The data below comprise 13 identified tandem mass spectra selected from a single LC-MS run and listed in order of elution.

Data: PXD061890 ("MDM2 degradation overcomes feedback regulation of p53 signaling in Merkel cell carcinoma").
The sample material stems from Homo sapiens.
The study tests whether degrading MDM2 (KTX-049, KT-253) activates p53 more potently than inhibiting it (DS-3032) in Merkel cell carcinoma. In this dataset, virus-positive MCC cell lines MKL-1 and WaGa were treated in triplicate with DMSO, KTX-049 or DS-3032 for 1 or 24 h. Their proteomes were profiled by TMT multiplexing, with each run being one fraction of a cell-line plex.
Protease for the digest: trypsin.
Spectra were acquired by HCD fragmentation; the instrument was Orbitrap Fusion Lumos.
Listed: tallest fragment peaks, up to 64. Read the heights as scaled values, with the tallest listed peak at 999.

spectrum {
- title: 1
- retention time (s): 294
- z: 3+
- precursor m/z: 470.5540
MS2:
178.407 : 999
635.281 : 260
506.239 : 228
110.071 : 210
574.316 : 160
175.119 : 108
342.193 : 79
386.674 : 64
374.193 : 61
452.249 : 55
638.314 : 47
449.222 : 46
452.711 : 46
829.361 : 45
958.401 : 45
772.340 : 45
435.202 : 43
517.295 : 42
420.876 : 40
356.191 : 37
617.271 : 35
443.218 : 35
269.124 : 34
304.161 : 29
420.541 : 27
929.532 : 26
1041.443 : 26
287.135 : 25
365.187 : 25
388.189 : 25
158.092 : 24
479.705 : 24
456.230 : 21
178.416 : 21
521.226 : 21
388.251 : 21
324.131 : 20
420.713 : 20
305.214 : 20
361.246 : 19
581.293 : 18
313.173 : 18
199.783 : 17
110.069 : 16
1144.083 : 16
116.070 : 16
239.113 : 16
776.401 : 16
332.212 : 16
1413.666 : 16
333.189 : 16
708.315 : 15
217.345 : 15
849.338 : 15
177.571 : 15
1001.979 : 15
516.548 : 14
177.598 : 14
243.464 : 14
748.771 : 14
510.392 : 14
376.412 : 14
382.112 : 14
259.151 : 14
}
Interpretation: (+304.21)-M(+15.99)EGHEAMER (prob. 0.99)
Mods: a TMTpro tag on the N-terminus and oxidation on M1
Explained intensity: 47%
Measured neutral mass: 1408.640 Da
Annotation: 635.281 [y5], 506.239 [y4], 110.071 [imm(H)], 574.316 [b3-CH4SO], 175.119 [y1], 386.674 [y6²⁺], 452.249 [b1], 638.314 [b3], 449.222 [precursor-CH4SO³⁺], 452.711 [b5²⁺], 829.361 [y7], 958.401 [y8], 772.340 [y6], 435.202 [y3], 517.295 [b2-CH4SO], 617.271 [y5-H2O], 304.161 [y2], 287.135 [y2-NH3], 388.189 [b4²⁺], 158.092 [y1-NH3], 479.705 [y8²⁺], 324.131 [int(EGH)], 305.214 [intact tag], 581.293 [b2]

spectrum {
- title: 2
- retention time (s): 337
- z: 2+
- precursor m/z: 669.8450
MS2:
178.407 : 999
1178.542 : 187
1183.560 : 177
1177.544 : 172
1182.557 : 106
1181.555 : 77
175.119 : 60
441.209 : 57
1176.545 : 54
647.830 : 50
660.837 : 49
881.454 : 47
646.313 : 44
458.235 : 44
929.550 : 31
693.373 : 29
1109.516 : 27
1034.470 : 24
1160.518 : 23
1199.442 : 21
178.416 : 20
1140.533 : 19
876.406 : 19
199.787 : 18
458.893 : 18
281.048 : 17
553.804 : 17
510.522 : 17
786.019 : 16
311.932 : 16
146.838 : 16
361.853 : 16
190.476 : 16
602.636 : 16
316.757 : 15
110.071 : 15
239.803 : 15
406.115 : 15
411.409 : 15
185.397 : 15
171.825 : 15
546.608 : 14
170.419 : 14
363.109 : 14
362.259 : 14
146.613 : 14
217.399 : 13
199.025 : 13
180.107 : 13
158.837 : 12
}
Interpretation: (+304.21)-SATESTPGER (prob. 0.90)
Mods: a TMTpro tag on the N-terminus
Explained intensity: 13%
Measured neutral mass: 1337.675 Da
Annotation: 175.119 [y1], 441.209 [y4-NH3], 660.837 [precursor-H2O²⁺], 881.454 [b6], 646.313 [y6], 458.235 [y4], 693.373 [b4], 876.406 [y8]

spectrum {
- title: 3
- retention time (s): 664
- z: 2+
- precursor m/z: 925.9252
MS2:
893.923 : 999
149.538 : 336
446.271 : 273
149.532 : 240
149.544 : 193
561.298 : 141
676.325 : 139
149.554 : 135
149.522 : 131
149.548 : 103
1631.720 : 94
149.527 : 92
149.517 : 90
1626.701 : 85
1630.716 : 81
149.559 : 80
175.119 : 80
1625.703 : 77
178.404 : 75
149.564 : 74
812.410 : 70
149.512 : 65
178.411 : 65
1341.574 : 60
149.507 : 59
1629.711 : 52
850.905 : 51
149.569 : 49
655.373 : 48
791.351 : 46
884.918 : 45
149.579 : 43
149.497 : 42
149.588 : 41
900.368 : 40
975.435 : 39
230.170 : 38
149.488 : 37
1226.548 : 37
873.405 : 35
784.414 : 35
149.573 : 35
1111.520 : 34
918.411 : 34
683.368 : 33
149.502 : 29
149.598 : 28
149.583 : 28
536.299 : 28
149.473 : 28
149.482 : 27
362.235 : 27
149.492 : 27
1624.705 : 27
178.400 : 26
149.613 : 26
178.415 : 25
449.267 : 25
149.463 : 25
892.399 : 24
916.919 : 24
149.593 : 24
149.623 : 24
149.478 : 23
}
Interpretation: (+304.21)-GSSFEM(+15.99)TDDDSAIR (prob. 0.99)
Mods: a TMTpro tag on the N-terminus and oxidation on M6
Explained intensity: 42%
Measured neutral mass: 1849.836 Da
Annotation: 893.923 [precursor-CH4SO²⁺], 446.271 [y4], 561.298 [y5], 676.325 [y6], 175.119 [y1], 812.410 [b5], 1341.574 [b10-CH4SO], 655.373 [a4], 791.351 [y7], 975.435 [y9-CH4SO], 1226.548 [b9-CH4SO], 784.414 [a5], 1111.520 [b8-CH4SO], 683.368 [b4], 536.299 [b3], 362.235 [b1], 449.267 [b2], 892.399 [y8], 916.919 [precursor-H2O²⁺]

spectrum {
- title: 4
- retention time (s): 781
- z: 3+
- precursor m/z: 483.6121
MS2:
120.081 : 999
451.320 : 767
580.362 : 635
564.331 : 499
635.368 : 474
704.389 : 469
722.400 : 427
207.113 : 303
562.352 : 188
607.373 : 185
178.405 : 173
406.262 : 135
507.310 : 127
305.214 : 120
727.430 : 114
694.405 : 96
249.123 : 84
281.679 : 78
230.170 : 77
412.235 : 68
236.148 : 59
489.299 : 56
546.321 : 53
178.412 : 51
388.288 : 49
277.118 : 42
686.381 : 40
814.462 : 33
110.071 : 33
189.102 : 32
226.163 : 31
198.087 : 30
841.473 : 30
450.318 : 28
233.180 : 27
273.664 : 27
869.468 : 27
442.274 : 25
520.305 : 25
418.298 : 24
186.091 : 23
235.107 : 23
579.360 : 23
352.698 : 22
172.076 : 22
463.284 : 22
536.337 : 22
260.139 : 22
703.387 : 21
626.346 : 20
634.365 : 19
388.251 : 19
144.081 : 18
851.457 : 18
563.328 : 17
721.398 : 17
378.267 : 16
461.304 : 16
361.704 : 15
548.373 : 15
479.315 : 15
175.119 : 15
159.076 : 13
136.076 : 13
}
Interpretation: (+304.21)-TTGASFEK(+304.21) (prob. 0.99)
Mods: a TMTpro tag on the N-terminus and a TMTpro tag on K8
Explained intensity: 85%
Measured neutral mass: 1447.814 Da
Annotation: 120.081 [imm(F)], 451.320 [y1], 580.362 [y2], 564.331 [b3], 635.368 [b4], 704.389 [b5-H2O], 722.400 [b5], 207.113 [int(SF-CO)], 562.352 [y2-H2O], 607.373 [a4], 406.262 [b1], 507.310 [b2], 305.214 [intact tag], 727.430 [y3], 694.405 [a5], 249.123 [int(FE-CO)], 281.679 [y2-H2O²⁺], 489.299 [b2-H2O], 546.321 [b3-H2O], 277.118 [int(FE)], 814.462 [y4], 226.163 [y1²⁺], 841.473 [a6], 869.468 [b6], 235.107 [int(SF)], 536.337 [a3], 851.457 [b6-H2O], 378.267 [a1], 479.315 [a2], 159.076 [int(TG)]

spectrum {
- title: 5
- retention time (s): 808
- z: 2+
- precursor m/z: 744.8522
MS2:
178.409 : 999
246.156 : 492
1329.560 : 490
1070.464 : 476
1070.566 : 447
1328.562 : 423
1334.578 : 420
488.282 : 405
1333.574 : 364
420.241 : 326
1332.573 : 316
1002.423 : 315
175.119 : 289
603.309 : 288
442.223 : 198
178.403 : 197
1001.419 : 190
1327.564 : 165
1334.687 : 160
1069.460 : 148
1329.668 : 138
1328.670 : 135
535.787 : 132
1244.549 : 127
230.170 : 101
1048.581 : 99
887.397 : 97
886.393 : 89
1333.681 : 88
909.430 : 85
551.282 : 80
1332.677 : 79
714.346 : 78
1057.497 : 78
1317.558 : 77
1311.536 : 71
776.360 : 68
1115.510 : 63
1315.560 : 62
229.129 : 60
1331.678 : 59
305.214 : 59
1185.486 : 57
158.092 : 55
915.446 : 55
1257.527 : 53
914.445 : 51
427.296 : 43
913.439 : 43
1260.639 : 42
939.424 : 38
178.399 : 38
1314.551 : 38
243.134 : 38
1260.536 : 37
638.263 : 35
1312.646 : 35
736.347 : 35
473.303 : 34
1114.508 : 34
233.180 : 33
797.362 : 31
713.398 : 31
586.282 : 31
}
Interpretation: (+304.21)-DMYGDDLEAR (prob. 0.99)
Mods: a TMTpro tag on the N-terminus
Explained intensity: 27%
Measured neutral mass: 1487.690 Da
Annotation: 246.156 [y2], 488.282 [y4], 420.241 [b1], 175.119 [y1], 603.309 [y5], 1001.419 [b6], 1069.460 [y9], 887.397 [b5 isotope], 886.393 [b5], 551.282 [b2], 714.346 [b3], 229.129 [y2-NH3], 305.214 [intact tag], 158.092 [y1-NH3], 1114.508 [b7], 586.282 [y5-NH3]

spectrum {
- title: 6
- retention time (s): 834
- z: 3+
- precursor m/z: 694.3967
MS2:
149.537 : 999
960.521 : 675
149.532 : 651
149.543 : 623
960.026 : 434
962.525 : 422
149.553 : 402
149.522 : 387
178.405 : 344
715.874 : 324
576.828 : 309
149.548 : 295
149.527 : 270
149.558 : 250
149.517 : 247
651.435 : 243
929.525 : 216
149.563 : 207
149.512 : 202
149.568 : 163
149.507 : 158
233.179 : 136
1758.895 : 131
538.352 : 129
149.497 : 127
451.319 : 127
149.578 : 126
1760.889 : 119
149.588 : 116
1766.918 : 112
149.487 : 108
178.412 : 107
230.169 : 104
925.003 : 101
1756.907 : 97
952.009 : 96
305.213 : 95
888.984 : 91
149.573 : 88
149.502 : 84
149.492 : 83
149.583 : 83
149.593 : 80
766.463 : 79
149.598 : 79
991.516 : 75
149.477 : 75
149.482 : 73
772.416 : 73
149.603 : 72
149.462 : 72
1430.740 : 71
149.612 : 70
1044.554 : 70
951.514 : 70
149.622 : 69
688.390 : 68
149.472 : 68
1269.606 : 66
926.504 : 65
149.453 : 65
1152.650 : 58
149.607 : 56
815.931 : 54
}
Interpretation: (+304.21)-GNK(+304.21)EDYDLSK(+304.21) (prob. 0.99)
Mods: a TMTpro tag on the N-terminus, a TMTpro tag on K3 and a TMTpro tag on K10
Explained intensity: 17%
Measured neutral mass: 2080.168 Da
Annotation: 715.874 [b7²⁺], 576.828 [b5²⁺], 651.435 [y3], 929.525 [y5], 538.352 [y2], 451.319 [y1], 305.213 [intact tag], 766.463 [y4], 772.416 [b8²⁺], 1430.740 [b7], 1044.554 [y6], 688.390 [precursor-H2O³⁺], 1152.650 [b5], 815.931 [b9²⁺]

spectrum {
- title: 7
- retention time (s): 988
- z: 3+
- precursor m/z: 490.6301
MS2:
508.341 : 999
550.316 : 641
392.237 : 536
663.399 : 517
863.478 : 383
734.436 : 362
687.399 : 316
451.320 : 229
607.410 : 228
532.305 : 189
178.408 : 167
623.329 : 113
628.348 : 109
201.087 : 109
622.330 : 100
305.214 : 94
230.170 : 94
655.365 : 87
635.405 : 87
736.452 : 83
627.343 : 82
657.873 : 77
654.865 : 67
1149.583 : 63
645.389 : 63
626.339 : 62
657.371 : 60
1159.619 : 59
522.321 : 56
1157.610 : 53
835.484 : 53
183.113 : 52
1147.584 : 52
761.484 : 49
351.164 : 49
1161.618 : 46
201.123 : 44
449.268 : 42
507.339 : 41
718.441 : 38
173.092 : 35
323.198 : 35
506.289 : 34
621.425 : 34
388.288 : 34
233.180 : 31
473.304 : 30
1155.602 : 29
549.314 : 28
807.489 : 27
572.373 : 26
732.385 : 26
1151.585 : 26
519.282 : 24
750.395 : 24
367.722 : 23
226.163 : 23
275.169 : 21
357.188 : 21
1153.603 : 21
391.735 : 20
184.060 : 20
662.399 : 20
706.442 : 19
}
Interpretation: (+304.21)-SGTIAEVGK(+304.21) (prob. 0.90)
Mods: a TMTpro tag on the N-terminus and a TMTpro tag on K9
Explained intensity: 60%
Measured neutral mass: 1468.868 Da
Annotation: 508.341 [y2], 550.316 [b3], 663.399 [b4], 863.478 [b6], 734.436 [b5], 451.320 [y1], 607.410 [y3], 532.305 [b3-H2O], 201.087 [int(AE)], 305.214 [intact tag], 635.405 [a4], 736.452 [y4], 645.389 [b4-H2O], 522.321 [a3], 835.484 [a6], 449.268 [b2], 718.441 [y4-H2O], 173.092 [int(AE-CO)], 807.489 [y5], 226.163 [y1²⁺], 706.442 [a5]

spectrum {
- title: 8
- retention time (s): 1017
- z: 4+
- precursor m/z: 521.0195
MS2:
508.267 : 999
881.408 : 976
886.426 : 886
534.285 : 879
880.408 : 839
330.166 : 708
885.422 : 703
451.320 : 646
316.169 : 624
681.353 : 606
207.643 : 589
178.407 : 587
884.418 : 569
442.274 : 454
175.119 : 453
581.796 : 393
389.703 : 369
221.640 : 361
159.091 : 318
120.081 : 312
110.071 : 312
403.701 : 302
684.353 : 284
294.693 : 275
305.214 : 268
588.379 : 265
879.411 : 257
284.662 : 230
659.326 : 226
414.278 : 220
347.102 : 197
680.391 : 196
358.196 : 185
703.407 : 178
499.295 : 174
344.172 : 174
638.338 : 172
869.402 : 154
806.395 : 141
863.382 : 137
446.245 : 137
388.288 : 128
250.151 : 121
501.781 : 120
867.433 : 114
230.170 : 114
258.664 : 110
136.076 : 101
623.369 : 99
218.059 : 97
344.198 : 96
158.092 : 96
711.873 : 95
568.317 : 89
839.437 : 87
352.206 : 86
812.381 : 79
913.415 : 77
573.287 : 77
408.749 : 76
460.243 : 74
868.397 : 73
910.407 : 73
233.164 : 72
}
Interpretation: (+304.21)-HGC(+57.02)FIC(+57.02)GELDHK(+304.21) (prob. 0.99)
Mods: a TMTpro tag on the N-terminus, carbamidomethylation on C3, carbamidomethylation on C6 and a TMTpro tag on K12
Explained intensity: 33%
Measured neutral mass: 2080.049 Da
Annotation: 330.166 [b3²⁺], 451.320 [y1], 442.274 [b1], 581.796 [y7²⁺], 221.640 [b1²⁺], 120.081 [imm(F)], 110.071 [imm(H)], 403.701 [b4²⁺], 294.693 [y2²⁺], 305.214 [intact tag], 588.379 [y2], 659.326 [b3], 414.278 [a1], 347.102 [int(C(+57.02)GE)], 703.407 [y3], 499.295 [b2], 638.338 [y8²⁺], 806.395 [b4], 250.151 [b2²⁺], 501.781 [y6²⁺], 711.873 [y9²⁺], 352.206 [y3²⁺], 573.287 [y7-NH3²⁺], 408.749 [y4²⁺], 460.243 [b5²⁺]

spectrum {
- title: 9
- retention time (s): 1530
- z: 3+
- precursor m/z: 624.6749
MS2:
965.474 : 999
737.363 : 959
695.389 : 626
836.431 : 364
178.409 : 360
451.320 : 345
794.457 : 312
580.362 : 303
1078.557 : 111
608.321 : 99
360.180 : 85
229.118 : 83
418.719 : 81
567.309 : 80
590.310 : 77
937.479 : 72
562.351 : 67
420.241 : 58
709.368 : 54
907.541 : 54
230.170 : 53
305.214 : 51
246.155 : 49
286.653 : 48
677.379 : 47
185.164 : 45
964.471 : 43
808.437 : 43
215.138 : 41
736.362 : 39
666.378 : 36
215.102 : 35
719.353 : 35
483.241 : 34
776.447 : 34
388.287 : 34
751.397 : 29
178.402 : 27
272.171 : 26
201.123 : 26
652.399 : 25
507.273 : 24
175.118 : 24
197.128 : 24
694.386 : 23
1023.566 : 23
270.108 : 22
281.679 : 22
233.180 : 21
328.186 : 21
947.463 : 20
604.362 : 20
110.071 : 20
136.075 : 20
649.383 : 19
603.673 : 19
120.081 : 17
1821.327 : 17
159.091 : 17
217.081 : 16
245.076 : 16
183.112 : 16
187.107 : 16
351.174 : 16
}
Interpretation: (+304.21)-DSTEVEIVDEK(+304.21) (prob. 0.99)
Mods: a TMTpro tag on the N-terminus and a TMTpro tag on K11
Explained intensity: 77%
Measured neutral mass: 1871.003 Da
Annotation: 965.474 [b6], 737.363 [b4], 695.389 [y3], 836.431 [b5], 451.320 [y1], 794.457 [y4], 580.362 [y2], 1078.557 [b7], 608.321 [b3], 229.118 [int(EV)], 590.310 [b3-H2O], 937.479 [a6], 562.351 [y2-H2O], 420.241 [b1], 709.368 [a4], 907.541 [y5], 305.214 [intact tag], 677.379 [y3-H2O], 808.437 [a5], 215.102 [int(VD)], 719.353 [b4-H2O], 776.447 [y4-H2O], 201.123 [int(EV-CO)], 507.273 [b2], 281.679 [y2-H2O²⁺], 328.186 [int(IVD)], 947.463 [b6-H2O], 217.081 [int(DE-CO)], 245.076 [int(DE)], 187.107 [int(VD-CO)]

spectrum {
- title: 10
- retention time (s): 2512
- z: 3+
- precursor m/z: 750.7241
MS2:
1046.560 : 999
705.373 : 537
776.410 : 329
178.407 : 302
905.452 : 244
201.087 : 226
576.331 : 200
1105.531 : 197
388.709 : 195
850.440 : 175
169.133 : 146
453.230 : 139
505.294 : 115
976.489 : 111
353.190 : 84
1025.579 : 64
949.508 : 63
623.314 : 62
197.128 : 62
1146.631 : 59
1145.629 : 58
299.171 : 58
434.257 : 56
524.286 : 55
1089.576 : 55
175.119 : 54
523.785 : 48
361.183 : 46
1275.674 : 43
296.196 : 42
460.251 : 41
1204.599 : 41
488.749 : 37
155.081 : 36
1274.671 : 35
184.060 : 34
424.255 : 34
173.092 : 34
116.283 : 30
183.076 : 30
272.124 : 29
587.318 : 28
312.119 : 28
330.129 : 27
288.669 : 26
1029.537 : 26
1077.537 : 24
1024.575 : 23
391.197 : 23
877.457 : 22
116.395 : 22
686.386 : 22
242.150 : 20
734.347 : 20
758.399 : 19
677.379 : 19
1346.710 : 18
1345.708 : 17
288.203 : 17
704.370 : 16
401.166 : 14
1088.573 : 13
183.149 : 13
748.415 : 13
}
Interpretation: (+304.21)-EAAEAEAEVPVVQYVGER (prob. 0.99)
Mods: a TMTpro tag on the N-terminus
Explained intensity: 79%
Measured neutral mass: 2249.150 Da
Annotation: 1046.560 [y9], 705.373 [b4], 776.410 [b5], 905.452 [b6], 201.087 [int(AE)], 576.331 [b3], 1105.531 [b8], 850.440 [y7], 169.133 [int(VP-CO)], 505.294 [b2], 976.489 [b7], 949.508 [y8], 623.314 [y5], 197.128 [int(VP)], 1146.631 [y10 isotope], 1145.629 [y10], 434.257 [b1], 524.286 [y9²⁺ isotope], 175.119 [y1], 523.785 [y9²⁺], 361.183 [y3], 1275.674 [y11 isotope], 296.196 [int(VPV)], 460.251 [y4], 1204.599 [b9], 1274.671 [y11], 424.255 [int(PVVQ)], 173.092 [int(AE-CO)], 183.076 [int(AE-H2O)], 272.124 [int(AAE)], 587.318 [int(PVVQY)], 312.119 [int(EAE-H2O)], 330.129 [int(EAE)], 1029.537 [y9-NH3], 1077.537 [a8], 391.197 [int(VQY)], 877.457 [a6], 686.386 [int(PVVQYV)], 734.347 [y6-NH3], 758.399 [b5-H2O], 677.379 [a4], 1346.710 [y12 isotope], 1345.708 [y12], 401.166 [int(AEAE)], 748.415 [a5]

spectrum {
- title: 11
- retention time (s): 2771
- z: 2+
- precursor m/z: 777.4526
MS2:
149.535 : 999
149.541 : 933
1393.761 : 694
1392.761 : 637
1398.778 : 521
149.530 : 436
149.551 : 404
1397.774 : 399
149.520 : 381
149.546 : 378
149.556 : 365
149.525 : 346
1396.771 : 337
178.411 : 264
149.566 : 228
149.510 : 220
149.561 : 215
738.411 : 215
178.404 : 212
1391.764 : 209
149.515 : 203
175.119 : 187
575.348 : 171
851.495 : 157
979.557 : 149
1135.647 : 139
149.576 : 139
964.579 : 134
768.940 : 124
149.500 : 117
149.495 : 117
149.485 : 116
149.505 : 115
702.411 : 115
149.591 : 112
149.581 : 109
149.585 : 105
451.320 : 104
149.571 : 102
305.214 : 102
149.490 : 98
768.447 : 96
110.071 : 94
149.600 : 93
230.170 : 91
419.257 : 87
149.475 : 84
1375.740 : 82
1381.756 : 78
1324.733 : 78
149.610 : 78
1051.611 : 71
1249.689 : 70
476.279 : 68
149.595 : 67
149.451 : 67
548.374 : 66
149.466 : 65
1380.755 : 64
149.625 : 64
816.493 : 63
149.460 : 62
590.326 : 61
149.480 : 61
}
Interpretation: (+304.21)-NGVYLLSLSQR (prob. 0.90)
Mods: a TMTpro tag on the N-terminus
Explained intensity: 14%
Measured neutral mass: 1552.891 Da
Annotation: 738.411 [b4], 175.119 [y1], 575.348 [b3], 851.495 [b5], 979.557 [y8], 1135.647 [y10], 964.579 [b6], 768.940 [precursor-NH3²⁺], 305.214 [intact tag], 768.447 [precursor-H2O²⁺], 419.257 [b1], 1051.611 [b7], 476.279 [b2], 816.493 [y7], 590.326 [y5]

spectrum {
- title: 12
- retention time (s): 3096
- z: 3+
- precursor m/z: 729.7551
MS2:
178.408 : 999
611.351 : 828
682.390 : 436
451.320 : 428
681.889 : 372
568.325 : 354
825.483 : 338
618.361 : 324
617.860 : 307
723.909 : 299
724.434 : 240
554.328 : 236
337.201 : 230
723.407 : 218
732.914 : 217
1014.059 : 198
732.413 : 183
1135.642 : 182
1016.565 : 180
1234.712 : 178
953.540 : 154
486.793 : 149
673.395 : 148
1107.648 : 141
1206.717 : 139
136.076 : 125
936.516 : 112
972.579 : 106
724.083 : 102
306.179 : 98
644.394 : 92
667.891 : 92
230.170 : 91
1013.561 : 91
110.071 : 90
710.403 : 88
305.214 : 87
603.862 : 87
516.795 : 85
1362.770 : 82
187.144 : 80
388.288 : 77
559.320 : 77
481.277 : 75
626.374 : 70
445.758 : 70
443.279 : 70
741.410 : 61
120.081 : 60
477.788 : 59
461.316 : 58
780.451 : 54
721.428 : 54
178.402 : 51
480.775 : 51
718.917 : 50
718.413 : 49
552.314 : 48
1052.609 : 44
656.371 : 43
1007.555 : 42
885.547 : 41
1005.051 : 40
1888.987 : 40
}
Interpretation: (+304.21)-RPDLVSYVQTLC(+57.02)K(+304.21) (prob. 0.99)
Mods: a TMTpro tag on the N-terminus, carbamidomethylation on C12 and a TMTpro tag on K13
Explained intensity: 68%
Measured neutral mass: 2186.243 Da
Annotation: 611.351 [y2], 682.390 [b9²⁺ isotope], 451.320 [y1], 681.889 [b9²⁺], 568.325 [b7²⁺], 825.483 [y4], 618.361 [b8²⁺ isotope], 617.860 [b8²⁺], 723.909 [b10-H2O²⁺ isotope], 724.434 [y3], 337.201 [b3²⁺], 723.407 [b10-H2O²⁺], 732.914 [b10²⁺ isotope], 732.413 [b10²⁺], 1135.642 [b7], 1234.712 [b8], 953.540 [y5], 486.793 [b6²⁺], 673.395 [b3], 1107.648 [a7], 1206.717 [a8], 136.076 [imm(Y)], 936.516 [y5-NH3], 972.579 [b6], 724.083 [precursor-NH3³⁺], 306.179 [y2²⁺], 305.214 [intact tag], 1362.770 [b9], 559.320 [b7-H2O²⁺], 443.279 [b5²⁺], 477.788 [b6-H2O²⁺], 461.316 [b1], 1052.609 [y6], 656.371 [b3-NH3], 885.547 [b5]

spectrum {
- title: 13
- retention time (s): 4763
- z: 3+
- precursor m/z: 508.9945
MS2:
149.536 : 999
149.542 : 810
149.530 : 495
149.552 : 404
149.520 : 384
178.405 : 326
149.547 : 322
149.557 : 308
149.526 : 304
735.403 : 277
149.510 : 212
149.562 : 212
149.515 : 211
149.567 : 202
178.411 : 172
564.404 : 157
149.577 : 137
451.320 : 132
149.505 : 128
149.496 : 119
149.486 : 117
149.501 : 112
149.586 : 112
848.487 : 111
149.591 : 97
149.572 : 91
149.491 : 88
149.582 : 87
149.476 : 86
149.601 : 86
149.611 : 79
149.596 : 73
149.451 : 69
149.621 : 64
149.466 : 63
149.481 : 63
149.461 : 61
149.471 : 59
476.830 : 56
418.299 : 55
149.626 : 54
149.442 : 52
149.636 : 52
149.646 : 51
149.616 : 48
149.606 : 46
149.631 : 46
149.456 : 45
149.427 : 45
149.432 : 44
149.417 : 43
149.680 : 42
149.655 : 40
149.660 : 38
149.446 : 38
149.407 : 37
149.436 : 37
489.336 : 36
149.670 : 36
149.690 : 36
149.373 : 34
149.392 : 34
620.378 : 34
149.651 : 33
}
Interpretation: (+304.21)-IAMDLILK(+304.21) (prob. 0.90)
Mods: a TMTpro tag on the N-terminus and a TMTpro tag on K8
Explained intensity: 9%
Measured neutral mass: 1523.962 Da
Annotation: 735.403 [b4], 564.404 [y2], 451.320 [y1], 848.487 [b5], 418.299 [b1], 489.336 [b2], 620.378 [b3]